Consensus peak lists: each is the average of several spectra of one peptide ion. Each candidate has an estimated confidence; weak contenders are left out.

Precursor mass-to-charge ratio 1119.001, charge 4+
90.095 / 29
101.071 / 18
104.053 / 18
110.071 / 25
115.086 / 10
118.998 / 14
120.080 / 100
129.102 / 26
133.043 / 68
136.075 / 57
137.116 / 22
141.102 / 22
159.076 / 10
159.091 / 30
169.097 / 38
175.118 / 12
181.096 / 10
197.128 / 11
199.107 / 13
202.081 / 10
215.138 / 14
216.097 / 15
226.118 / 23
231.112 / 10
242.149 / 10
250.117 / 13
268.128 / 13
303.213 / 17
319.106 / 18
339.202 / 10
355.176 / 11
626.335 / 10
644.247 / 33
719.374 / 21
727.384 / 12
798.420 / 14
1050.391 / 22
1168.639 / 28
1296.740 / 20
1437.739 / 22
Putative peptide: SAC[+57.0215]PTC[+57.0215]GSC[+57.0215]SGMFTANSMNCLTEALGLSQPGNGSLLATHADRK
Confidence: 60%
Close rivals: -
Ion assignments:
- 303.213: y2+ +RK
- 626.335: y5+ +HAD
- 727.384: y6+ +T
- 798.420: y7+ +A
- 1168.639: y11+
- 159.076: b2+ +SA
- 319.106: b3+ +C[+57.0215]
- 129.102: y1-H2O+
- 242.149: internal ALG
- 101.071: imm Q
- 104.053: imm M
- 110.071: imm H
- 120.080: imm F
- 133.043: imm C(cam)

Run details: This one is from Escherichia coli. Dissociation method: HCD.